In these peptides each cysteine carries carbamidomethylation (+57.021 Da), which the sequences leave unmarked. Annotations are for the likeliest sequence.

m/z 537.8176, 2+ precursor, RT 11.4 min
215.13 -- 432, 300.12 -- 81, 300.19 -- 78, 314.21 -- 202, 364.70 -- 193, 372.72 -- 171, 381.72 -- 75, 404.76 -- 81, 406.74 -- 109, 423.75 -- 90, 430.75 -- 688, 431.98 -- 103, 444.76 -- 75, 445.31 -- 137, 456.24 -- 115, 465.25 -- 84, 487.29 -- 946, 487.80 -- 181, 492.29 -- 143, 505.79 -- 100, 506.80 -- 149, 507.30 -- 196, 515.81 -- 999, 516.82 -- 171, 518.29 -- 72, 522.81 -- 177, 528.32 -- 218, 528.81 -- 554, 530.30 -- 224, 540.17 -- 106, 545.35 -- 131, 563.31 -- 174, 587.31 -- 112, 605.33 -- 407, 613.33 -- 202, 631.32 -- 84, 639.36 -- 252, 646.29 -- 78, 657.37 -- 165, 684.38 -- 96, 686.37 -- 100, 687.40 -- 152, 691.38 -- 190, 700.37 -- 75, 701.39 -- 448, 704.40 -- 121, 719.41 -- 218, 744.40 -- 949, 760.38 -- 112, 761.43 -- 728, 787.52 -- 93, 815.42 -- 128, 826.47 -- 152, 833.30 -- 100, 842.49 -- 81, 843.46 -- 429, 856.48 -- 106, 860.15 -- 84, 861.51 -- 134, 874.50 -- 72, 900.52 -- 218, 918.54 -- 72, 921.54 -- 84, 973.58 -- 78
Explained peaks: {"545.35": "y4+", "761.43": "y6+ +SE", "430.75": "y7++ +V", "973.58": "y8+ +L", "487.29": "y8++", "314.21": "b3+ +TLV", "631.32": "b6+ +SET", "744.40": "b7+ +I", "900.52": "b8+ +R", "528.32": "y4-NH3+", "657.37": "y5-NH3+", "842.49": "y7-H2O+", "843.46": "y7-NH3+", "528.81": "precursor-H2O++", "300.19": "LVS internal"}
Peptide candidates: {"TLVSETIRR": 0.99}
Modifications: none; Formula: C45H83N15O15; Calculated mass: 1073.6193 Da; Explained intensity: 41%; Backbone bonds with an ion: 7 of 8; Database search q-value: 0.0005; Observed mass: 1073.621 Da

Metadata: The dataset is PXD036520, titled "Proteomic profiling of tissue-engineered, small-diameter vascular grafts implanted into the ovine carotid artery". The origin of the sample is Ovis aries. Cleavage enzyme: trypsin. Source instrument: timsTOF Pro.